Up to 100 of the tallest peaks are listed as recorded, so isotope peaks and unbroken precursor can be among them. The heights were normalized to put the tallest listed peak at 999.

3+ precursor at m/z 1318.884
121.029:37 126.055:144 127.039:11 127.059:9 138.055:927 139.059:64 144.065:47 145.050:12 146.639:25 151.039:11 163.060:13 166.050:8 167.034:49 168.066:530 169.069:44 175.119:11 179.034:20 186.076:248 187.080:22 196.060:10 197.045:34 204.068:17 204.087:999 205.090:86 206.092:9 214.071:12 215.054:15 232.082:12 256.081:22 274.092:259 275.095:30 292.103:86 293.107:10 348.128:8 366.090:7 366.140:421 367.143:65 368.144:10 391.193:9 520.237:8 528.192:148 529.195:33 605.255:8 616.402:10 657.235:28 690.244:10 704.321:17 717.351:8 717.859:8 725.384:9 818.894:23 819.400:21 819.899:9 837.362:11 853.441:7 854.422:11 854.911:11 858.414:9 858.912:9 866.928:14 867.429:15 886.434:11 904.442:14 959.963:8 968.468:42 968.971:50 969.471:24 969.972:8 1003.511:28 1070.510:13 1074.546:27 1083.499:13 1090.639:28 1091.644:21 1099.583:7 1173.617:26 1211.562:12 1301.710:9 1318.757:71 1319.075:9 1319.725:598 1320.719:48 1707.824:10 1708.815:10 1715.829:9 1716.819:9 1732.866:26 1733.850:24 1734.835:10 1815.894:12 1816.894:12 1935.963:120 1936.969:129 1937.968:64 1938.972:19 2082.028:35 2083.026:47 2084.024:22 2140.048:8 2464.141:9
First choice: no reliable match
Measured neutral mass: 3953.630 Da

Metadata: Recorded for this sample: strain: H9c2. Cleavage enzyme: trypsin. The fragments were produced by HCD.